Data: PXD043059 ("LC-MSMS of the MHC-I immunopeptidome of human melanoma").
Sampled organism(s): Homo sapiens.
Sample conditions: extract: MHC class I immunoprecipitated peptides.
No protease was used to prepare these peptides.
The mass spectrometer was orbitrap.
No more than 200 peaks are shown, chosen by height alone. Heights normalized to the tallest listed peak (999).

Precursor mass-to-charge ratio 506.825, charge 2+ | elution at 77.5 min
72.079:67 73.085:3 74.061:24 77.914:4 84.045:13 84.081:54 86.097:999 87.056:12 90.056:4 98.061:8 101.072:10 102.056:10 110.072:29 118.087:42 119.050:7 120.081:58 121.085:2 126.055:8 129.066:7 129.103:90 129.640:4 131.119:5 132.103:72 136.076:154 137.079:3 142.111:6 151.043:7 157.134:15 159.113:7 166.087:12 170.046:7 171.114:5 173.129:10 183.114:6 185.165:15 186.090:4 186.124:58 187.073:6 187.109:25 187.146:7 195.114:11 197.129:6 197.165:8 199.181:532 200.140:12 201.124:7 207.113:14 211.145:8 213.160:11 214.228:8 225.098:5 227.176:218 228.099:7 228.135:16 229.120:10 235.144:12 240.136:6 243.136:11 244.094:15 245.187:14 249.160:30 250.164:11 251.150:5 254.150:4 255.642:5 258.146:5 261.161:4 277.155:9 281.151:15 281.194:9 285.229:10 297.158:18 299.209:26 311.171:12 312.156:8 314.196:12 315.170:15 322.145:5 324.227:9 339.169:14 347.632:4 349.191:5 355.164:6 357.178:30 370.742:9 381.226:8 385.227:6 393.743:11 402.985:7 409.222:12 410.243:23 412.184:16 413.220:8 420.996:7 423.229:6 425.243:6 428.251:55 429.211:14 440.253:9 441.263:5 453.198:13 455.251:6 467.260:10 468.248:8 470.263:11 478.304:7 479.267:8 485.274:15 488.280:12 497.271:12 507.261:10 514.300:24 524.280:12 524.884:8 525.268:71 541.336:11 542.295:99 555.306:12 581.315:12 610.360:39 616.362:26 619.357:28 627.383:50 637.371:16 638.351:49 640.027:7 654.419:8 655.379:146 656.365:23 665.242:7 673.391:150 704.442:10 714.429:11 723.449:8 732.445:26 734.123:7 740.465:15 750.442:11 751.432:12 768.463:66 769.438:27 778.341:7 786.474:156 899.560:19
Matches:
- ILIGKENLL - secure, 99%
Modified residues: none | Formula: C47H85N11O13 | Monoisotopic mass: 1011.6328 Da | Matched intensity: 63% | Bond coverage: 7 of 8 | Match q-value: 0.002 | From protein: Heat shock 70 kDa protein 14 (HSPA14, Q0VDF9) | Protein positions: 377-385 | Species: Homo sapiens
Identified fragments: imm L/I = 86.097, a_2 = 199.181, b_2 = 227.176, y_7 = 786.474, y_6 = 673.391, y_6-H2O = 655.379, y_1 = 132.103, b_7 = 768.463, int(GK) = 186.124, int(IGKE) = 428.251, imm K-NH3 = 84.081, int(ENL) = 357.178, int(IGK) = 299.209, y_5 = 616.362, y_6-NH3 = 656.365, y_8 = 899.560, int(GKE-H2O) = 297.158, int(NL) = 228.135, int(KENL) = 485.274, int(GKE) = 315.170, int(EN) = 244.094, a_7 = 740.465, int(GKEN) = 429.211, int(ENL-H2O) = 339.169, y_2 = 245.187, imm E-H2O = 84.045, imm N = 87.056, b_7-NH3 = 751.432, int(NL-CO) = 200.140, y_7^2 = 393.743, y_4-H2O = 470.263, imm E = 102.056, b_6 = 654.419, int(KE-H2O) = 240.136, y_7-NH3^2 = 385.227, int(KE) = 258.146, int(IG) = 171.114